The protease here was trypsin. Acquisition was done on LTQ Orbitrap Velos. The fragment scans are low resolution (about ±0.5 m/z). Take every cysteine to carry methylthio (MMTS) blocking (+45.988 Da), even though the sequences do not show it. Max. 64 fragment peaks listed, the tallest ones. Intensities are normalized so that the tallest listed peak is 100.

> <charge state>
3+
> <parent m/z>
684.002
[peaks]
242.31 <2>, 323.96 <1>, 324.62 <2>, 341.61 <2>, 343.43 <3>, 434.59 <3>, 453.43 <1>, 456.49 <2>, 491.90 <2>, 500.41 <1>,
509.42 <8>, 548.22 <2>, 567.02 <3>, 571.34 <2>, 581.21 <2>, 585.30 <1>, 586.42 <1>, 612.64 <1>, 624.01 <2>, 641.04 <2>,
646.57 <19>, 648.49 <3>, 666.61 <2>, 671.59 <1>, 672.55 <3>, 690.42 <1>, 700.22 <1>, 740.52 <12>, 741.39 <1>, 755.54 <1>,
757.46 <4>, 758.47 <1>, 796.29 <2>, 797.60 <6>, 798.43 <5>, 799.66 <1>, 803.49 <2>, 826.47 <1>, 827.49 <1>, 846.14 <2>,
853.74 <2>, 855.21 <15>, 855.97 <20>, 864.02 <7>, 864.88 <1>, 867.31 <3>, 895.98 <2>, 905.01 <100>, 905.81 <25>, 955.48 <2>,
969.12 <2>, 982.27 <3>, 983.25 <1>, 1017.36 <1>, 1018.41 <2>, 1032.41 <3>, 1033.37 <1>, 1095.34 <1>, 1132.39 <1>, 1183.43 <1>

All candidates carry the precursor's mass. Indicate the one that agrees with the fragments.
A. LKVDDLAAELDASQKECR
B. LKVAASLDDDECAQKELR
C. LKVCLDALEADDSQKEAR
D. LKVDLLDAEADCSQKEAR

A, that is, LKVDDLAAELDASQKECR. Compare the matched b and y ions: 28 for A, 7 for B, 6 for C and 14 for D.

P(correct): 0.99
Peak identities:
242.31 → b2
548.22 → y9^2
571.34 → b5
646.57 → y17^3
648.49 → y11^2
740.52 → y13^2
796.29 → y6
855.21 → b16-H2O^2 or y15^2
864.02 → b16^2
867.31 → y7
905.01 → y16^2
982.27 → y8
983.25 → y8 isotope